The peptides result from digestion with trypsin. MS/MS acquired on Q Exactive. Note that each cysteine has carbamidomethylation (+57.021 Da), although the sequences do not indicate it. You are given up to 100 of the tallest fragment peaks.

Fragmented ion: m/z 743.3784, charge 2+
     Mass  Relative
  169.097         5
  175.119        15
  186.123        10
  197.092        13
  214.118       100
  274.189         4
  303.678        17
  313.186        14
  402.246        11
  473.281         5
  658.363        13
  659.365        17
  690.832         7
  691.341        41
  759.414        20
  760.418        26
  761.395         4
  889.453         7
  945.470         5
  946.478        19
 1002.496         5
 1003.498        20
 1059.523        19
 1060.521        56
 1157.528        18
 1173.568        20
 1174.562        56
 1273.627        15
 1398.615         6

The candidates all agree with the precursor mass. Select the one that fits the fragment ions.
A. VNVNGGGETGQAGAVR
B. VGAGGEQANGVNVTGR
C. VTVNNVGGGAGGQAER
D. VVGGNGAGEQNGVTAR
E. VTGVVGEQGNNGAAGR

A

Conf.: 99%
Fragment matches: y1 175.119, a2 186.123, b2-NH3 197.092, b2 214.118, y2 274.189, b3 313.186, y4 402.246, y5 473.281, y7 658.363, y8 759.414, y10 945.470, y11 1002.496, y12 1059.523, y13 1173.568